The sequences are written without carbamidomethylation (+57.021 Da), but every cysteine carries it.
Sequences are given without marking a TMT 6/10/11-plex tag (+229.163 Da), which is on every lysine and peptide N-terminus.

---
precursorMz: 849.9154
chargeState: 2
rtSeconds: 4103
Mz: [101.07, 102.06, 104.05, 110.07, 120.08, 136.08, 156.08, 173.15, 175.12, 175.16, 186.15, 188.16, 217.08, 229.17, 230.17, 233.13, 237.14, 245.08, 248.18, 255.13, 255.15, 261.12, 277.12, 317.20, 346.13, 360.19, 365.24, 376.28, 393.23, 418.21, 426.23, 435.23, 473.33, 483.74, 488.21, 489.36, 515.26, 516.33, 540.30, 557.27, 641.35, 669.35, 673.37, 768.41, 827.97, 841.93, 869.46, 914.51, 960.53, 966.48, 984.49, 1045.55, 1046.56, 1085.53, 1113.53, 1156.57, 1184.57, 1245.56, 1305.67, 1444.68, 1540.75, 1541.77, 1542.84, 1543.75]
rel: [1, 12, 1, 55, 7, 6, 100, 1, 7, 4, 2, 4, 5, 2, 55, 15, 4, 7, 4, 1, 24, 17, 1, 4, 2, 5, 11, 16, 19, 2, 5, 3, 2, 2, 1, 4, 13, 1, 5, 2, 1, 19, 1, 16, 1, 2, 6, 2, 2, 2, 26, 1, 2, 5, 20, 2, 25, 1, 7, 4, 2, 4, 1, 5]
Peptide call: YFEVTDEAPYVH
Conf.: 99%
Calculated mass: 1697.8140 Da
Matched intensity: 84%
Bond coverage: 11 of 11
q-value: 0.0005
From protein: Coronin (CORO1A, A0A669B4B6)
Species: Oreochromis niloticus
Measured neutral mass: 1697.816 Da
Termini: one end was not made by the enzyme
What each peak is: Imm-E = 102.06, Imm-H = 110.07, Imm-F = 120.08, Imm-Y = 136.08, y1 = 156.08, int. TD = 217.08, tag ion = 230.17, int. PY-CO = 233.13, y2-H2O = 237.14, int. DE = 245.08, y2 = 255.15, int. PY = 261.12, int. FE = 277.12, int. TDE = 346.13, int. PYV = 360.19, a1 = 365.24, b1 = 393.23, y3 = 418.21, y4 = 515.26, b2 = 540.30, a3 = 641.35, b3 = 669.35, b4 = 768.41, b5 = 869.46, b6-H2O = 966.48, b6 = 984.49, a7 = 1085.53, b7 = 1113.53, a8 = 1156.57, b8 = 1184.57, b10 = 1444.68, b11 = 1543.75

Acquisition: Species sampled: Oreochromis niloticus niloticus. The sample: fraction: 5. Cleavage enzyme: trypsin. The instrument in this experiment was Q Exactive; ions were fragmented by HCD.